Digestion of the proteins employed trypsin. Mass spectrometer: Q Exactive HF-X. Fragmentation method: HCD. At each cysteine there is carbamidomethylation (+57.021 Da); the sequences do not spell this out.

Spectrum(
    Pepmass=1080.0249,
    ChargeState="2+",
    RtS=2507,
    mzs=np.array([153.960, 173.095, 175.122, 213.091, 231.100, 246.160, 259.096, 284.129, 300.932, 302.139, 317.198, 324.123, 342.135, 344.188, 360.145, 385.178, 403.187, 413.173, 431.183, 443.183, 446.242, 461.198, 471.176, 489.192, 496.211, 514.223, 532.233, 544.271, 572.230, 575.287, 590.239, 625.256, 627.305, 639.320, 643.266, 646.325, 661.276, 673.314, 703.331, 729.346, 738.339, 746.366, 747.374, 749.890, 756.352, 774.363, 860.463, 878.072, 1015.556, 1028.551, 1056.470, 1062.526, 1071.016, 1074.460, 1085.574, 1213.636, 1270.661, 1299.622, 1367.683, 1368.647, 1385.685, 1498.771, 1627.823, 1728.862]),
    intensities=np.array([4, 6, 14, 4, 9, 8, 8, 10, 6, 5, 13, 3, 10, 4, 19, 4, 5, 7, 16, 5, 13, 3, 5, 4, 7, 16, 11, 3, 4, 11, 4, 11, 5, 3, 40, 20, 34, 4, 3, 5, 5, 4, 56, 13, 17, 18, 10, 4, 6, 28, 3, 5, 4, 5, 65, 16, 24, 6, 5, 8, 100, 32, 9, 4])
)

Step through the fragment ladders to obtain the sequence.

Taking the precursor at m/z 1080.0249 with its charge of 2+, we get a neutral mass of 2158.035 Da.

We read the y series from the C-terminus, starting from water plus a proton (19.018):
y1 175.122: +156.104 = R
y2 246.160: +71.038 = A
y3 317.198: +71.038 = A
y4 446.242: +129.044 = E
y5 575.287: +129.045 = E
y6 646.325: +71.038 = A
y7 747.374: +101.049 = T
y8 860.463: +113.089 = L/I
y10 1028.551: +168.088 = maybe A + P; order not shown
y11 1085.574: +57.023 = G
y12 1213.636: +128.062 = Q
y13 1270.661: +57.025 = G
y14 1385.685: +115.024 = tentatively D
y15 1498.771: +113.086 = L/I
y16 1627.823: +129.052 = E
y17 1728.862: +101.039 = T
From the last y ion up to MH+: 430.18 = a gap (residues unknown)

b series, N-terminal residue first, counted from a proton (1.007):
b2 173.095: +172.088 = maybe A + T; order not shown
b3 302.139: +129.044 = E
b4 431.183: +129.044 = E
b5 532.233: +101.050 = T
b6 661.276: +129.043 = E
b7 774.363: +113.087 = L/I

Sequence with mass gaps: [172.088]EETEL[115.024]GQG[168.088]LTAEEAAR. Leu and Ile weigh the same, so both are written L.

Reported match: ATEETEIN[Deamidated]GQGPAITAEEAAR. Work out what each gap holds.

- AT: calculated 172.085, observed 172.088
- N[Deamidated]: calculated 115.027, observed 115.024
- PA: calculated 168.090, observed 168.088
Total: 2158.003 Da calculated, 2158.035 Da from the precursor.

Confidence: near certain, 99%
Ions assigned: 175.122 (y1+ +R) | 246.160 (y2+ +A) | 317.198 (y3+ +A) | 446.242 (y4+ +E) | 575.287 (y5+ +E) | 646.325 (y6+ +A) | 747.374 (y7+ +T) | 860.463 (y8+ +I) | 1028.551 (y10+ +PA) | 1085.574 (y11+ +G) | 1213.636 (y12+ +Q) | 1270.661 (y13+ +G) | 1385.685 (y14+ +N[Deamidated]) | 1498.771 (y15+ +I) | 749.890 (y15++) | 1627.823 (y16+ +E) | 1728.862 (y17+ +T) | 173.095 (b2+ +AT) | 302.139 (b3+ +E) | 431.183 (b4+ +E) | 532.233 (b5+ +T) | 661.276 (b6+ +E) | 774.363 (b7+ +I) | 1367.683 (y14-H2O+) | 1368.647 (y14-NH3+) | 284.129 (b3-H2O+) | 413.173 (b4-H2O+) | 514.223 (b5-H2O+) | 643.266 (b6-H2O+) | 756.352 (b7-H2O+) | 1056.470 (b10-H2O+) | 403.187 (a4+) | 746.366 (a7+) | 1071.016 (precursor-H2O++) | 213.091 (int. TE-H2O) | 231.100 (int. TE) | 259.096 (int. EE) | 342.135 (int. TEE-H2O) | 344.188 (int. TEI) | 360.145 (int. TEE) | 461.198 (int. TEET) | 489.192 (int. EETE)